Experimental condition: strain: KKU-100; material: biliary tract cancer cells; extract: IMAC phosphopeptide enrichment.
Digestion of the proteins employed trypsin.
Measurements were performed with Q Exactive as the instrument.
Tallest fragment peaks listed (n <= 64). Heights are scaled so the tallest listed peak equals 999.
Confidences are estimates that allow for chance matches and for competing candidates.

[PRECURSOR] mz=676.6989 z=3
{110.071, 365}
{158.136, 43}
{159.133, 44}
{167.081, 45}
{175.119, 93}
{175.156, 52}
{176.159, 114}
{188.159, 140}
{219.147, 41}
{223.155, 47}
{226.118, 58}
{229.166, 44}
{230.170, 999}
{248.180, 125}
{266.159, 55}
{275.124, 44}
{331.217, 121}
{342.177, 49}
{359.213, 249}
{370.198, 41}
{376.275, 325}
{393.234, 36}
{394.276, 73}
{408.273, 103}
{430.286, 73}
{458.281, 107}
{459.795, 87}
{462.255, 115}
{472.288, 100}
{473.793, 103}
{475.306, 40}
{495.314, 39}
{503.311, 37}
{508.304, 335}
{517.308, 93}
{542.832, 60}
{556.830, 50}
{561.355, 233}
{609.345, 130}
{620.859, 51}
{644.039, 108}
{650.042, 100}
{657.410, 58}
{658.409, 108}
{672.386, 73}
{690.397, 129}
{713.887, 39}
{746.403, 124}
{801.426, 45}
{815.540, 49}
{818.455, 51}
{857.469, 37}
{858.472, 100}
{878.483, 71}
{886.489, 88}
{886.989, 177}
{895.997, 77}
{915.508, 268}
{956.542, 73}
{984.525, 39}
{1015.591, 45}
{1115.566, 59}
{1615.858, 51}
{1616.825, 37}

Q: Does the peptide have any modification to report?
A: Yes. On the peptide: a TMT 6/10/11-plex tag on the N-terminus, a TMT 6/10/11-plex tag on K3, phosphorylation on S5 and a TMT 6/10/11-plex tag on K11.

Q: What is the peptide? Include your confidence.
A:
1) [TMT6plex]-EVK[TMT6plex]MS[Phospho]PQEGQK[TMT6plex] 0.99

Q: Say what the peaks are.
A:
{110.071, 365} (?)
{158.136, 43} (?)
{159.133, 44} (?)
{167.081, 45} (?)
{175.119, 93} (?)
{175.156, 52} (?)
{176.159, 114} (?)
{188.159, 140} (?)
{219.147, 41} (?)
{223.155, 47} (?)
{226.118, 58} (?)
{229.166, 44} (?)
{230.170, 999} (cleaved tag)
{248.180, 125} (?)
{266.159, 55} (?)
{275.124, 44} (?)
{331.217, 121} (a1)
{342.177, 49} (?)
{359.213, 249} (b1)
{370.198, 41} (?)
{376.275, 325} (y1)
{393.234, 36} (?)
{394.276, 73} (?)
{408.273, 103} (b3++)
{430.286, 73} (a2)
{458.281, 107} (b2)
{459.795, 87} (?)
{462.255, 115} (?)
{472.288, 100} (?)
{473.793, 103} (b4++)
{475.306, 40} (?)
{495.314, 39} (?)
{503.311, 37} (?)
{508.304, 335} (b5-H3PO4++)
{517.308, 93} (?)
{542.832, 60} (?)
{556.830, 50} (b6-H3PO4++)
{561.355, 233} (y3)
{609.345, 130} (?)
{620.859, 51} (b7-H3PO4++)
{644.039, 108} (precursor-H3PO4+++)
{650.042, 100} (?)
{657.410, 58} (?)
{658.409, 108} (?)
{672.386, 73} (y4-H2O)
{690.397, 129} (y4)
{713.887, 39} (b9-H3PO4++)
{746.403, 124} (?)
{801.426, 45} (y5-NH3)
{815.540, 49} (b3)
{818.455, 51} (y5)
{857.469, 37} (?)
{858.472, 100} (?)
{878.483, 71} (?)
{886.489, 88} (?)
{886.989, 177} (?)
{895.997, 77} (?)
{915.508, 268} (y6)
{956.542, 73} (?)
{984.525, 39} (y7-H3PO4)
{1015.591, 45} (b5-H3PO4)
{1115.566, 59} (y8-H3PO4)
{1615.858, 51} (?)
{1616.825, 37} (?)

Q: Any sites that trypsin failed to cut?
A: The missed-cleavage count is 1, with no cut after K3.

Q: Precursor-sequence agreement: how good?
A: Referenced to the computed m/z of 676.6983, the error is +0.9 ppm.